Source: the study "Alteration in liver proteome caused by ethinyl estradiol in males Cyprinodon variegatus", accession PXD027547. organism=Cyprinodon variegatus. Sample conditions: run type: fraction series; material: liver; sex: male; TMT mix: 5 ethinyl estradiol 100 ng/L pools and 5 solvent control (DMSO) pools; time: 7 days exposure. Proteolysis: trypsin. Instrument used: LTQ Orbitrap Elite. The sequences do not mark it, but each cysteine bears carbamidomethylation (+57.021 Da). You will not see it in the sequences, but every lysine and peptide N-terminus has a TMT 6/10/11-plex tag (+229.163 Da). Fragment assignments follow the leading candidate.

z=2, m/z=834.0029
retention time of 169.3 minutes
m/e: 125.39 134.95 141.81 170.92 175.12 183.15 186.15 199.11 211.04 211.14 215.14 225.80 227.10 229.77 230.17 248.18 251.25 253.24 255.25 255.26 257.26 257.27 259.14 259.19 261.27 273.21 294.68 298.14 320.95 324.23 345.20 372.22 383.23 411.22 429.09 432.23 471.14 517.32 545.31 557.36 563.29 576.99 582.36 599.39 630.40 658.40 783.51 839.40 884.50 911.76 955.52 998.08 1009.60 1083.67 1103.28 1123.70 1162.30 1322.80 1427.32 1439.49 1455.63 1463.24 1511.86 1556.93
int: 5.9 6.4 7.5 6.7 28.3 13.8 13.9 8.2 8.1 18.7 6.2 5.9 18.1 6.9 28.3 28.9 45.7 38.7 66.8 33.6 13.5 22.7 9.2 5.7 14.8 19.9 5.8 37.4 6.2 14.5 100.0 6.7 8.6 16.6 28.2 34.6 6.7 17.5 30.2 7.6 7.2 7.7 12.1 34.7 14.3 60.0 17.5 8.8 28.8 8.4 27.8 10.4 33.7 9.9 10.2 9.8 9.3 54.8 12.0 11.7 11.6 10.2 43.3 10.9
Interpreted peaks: 175.12 y1 | 599.39 y5 | 783.51 y7 | 1009.60 y9 | 1322.80 y12 | 345.20 b1 | 432.23 b2 | 545.31 b3 | 658.40 b4 | 884.50 b6 | 955.52 b7 | 259.14 y2-NH3 | 372.22 y3-NH3 | 582.36 y5-NH3 | 517.32 a3 | 630.40 a4 | 298.14 int PEA | 324.23 int LLP | 411.22 int LPEA | 230.17 intact tag
ID: N(deam)SLLPEAIPILTR
Probability correct: 0.99
Next best: -
Chemical formula: C73[13C]4H132N17[15N]O22
Calculated monoisotopic mass: 1665.9868 Da
Precursor mass error: +2.7 ppm
Explained intensity: 48%
Bond coverage: 8 of 12
Protein: Microsomal triglyceride transfer protein (A0A3Q2CVG4)
Protein positions: 482-494
Protein's organism: Cyprinodon variegatus
Observed mass: 1665.991 Da
Stretches of unproven order: P5-E6, P9-T12